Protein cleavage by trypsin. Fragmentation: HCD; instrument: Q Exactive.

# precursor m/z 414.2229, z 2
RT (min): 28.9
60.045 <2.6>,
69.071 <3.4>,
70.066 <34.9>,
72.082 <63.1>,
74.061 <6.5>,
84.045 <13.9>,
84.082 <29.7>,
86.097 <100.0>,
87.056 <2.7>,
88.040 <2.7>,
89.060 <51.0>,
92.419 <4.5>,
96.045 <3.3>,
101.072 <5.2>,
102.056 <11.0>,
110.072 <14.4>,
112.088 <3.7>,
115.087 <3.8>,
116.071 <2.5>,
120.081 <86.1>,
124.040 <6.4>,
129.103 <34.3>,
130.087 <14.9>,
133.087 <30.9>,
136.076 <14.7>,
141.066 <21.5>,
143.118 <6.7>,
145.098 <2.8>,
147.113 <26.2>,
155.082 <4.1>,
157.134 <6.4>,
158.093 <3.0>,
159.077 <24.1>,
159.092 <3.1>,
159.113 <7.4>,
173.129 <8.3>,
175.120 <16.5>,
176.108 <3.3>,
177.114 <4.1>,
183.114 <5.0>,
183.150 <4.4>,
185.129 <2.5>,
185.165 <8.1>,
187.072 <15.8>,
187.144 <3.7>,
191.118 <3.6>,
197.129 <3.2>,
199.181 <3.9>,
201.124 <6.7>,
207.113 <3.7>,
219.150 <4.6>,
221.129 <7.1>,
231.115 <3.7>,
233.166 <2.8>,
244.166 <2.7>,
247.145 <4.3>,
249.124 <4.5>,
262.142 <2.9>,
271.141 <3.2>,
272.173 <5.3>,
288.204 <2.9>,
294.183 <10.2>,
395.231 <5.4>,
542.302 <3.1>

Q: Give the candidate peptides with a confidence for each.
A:
1. GEVFTFK | 0.95

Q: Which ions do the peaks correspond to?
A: 120.081 is imm(F); 72.082 is imm(V); 129.103 is y1-H2O; 84.082 is imm(K-NH3); 147.113 is y1; 159.077 is a2; 187.072 is b2; 130.087 is y1-NH3; 84.045 is imm(E-H2O); 102.056 is imm(E); 294.183 is y2; 74.061 is imm(T); 395.231 is y3; 542.302 is y4

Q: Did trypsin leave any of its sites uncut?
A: No missed cleavages.

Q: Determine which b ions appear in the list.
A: b2.

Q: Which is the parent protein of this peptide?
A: Murinoglobulin (Q60488, Cavia porcellus), residues 796 to 802; it is shared, with other genes numbering 1.